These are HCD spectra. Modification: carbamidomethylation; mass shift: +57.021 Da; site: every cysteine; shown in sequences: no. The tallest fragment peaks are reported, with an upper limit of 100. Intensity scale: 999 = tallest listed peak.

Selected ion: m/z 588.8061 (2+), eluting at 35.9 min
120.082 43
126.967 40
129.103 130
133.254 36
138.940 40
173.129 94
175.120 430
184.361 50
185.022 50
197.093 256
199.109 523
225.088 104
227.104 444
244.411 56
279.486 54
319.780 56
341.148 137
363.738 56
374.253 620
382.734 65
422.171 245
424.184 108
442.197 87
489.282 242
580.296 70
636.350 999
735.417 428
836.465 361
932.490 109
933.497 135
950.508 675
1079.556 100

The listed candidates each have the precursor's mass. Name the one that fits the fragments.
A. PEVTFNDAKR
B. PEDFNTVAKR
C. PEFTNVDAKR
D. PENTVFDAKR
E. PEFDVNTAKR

(D)
The counts of b and y ions that match are 6 for A, 5 for B, 6 for C, 11 for D and 5 for E.

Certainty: 99%
Peak identities:
175.12: y1
374.25: y3
489.28: y4
636.35: y5
735.42: y6
836.47: y7
950.51: y8
1079.56: y9
227.10: b2
341.15: b3
442.20: b4
932.49: y8-H2O
424.18: b4-H2O
199.11: a2
580.30: parent-NH3^2
120.08: immonium F